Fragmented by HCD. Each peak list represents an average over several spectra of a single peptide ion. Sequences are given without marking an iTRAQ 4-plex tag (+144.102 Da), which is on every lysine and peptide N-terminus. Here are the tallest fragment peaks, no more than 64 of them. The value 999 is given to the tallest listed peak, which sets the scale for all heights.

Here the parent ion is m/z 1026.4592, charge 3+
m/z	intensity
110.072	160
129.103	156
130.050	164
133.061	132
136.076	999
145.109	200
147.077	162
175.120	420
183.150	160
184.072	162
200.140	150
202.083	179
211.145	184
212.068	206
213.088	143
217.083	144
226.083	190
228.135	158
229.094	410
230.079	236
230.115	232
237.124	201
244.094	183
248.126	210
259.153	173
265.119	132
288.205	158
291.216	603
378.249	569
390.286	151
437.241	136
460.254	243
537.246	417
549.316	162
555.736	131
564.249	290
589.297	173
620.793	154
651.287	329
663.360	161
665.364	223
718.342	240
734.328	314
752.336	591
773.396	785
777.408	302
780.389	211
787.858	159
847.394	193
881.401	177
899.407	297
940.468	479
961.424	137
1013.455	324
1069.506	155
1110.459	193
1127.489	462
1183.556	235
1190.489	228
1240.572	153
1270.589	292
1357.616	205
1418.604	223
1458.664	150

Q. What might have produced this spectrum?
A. YNDNTFNNITYDTSSNEYNNNFIR [0.99]

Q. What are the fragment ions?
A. 136.076 (immonium Y); 752.336 (b(5)); 940.468 (y(7)); 1127.489 (b(8)); 175.120 (y(1)); 537.246 (b(3)); 229.094 (int(NN)); 651.287 (b(4)); 1013.455 (b(7)); 734.328 (b(5)-H2O); 777.408 (y(6)); 899.407 (b(6)); 1270.589 (y(10)); 230.079 (int(ND)); 1183.556 (y(9)); 1357.616 (y(11)); 237.124 (int(TY-CO)); 145.109 (cleaved tag); 1110.459 (b(8)-NH3); 226.083 (int(NE-H2O)); 244.094 (int(NE)); 202.083 (int(SN)); 881.401 (b(6)-H2O); 549.316 (y(4)); 184.072 (int(SN-H2O)); 663.360 (y(5)); 228.135 (int(NI)); 288.205 (y(2)); 1069.506 (y(8)); 1240.572 (b(9)); 200.140 (int(NI-CO)); 1458.664 (y(12)); 217.083 (int(DT)); 265.119 (int(TY))

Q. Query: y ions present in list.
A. y1, y2, y4, y5, y6, y7, y8, y9, y10, y11 and y12.

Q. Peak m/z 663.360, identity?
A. m/z 663.360 is y(5): the last 5 residues (NNFIR), charge 1+.